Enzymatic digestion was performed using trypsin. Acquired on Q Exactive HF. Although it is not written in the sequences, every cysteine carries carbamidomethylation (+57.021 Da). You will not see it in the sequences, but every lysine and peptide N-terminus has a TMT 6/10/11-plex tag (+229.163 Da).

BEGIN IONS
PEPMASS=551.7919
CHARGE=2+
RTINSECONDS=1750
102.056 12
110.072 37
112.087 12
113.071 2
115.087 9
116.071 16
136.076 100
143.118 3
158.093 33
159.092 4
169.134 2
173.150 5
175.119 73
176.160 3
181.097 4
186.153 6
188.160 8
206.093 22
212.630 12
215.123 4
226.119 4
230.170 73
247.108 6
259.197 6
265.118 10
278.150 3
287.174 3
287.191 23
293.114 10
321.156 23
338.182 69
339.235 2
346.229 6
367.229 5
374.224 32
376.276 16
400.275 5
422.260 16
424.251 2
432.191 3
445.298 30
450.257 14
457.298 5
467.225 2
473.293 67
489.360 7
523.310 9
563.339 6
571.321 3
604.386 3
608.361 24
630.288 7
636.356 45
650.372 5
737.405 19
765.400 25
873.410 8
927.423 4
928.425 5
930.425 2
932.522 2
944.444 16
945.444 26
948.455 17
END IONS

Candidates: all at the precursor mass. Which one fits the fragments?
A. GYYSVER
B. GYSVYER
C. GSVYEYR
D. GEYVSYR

Best fit: C
How many b and y ions match? 3 for A, 5 for B, 9 for C and 4 for D.

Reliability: secure
Peak assignments:
102.056  imm(E)
112.087  imm(R-NH3)
136.076  imm(Y)
158.093  y1-NH3
175.119  y1
230.170  tag ion
259.197  a1
265.118  int YE-CO
287.191  b1
293.114  int YE
321.156  y2-NH3
338.182  y2
346.229  a2
374.224  b2
445.298  a3
467.225  y3
473.293  b3
608.361  a4
630.288  y4
636.356  b4
737.405  a5
765.400  b5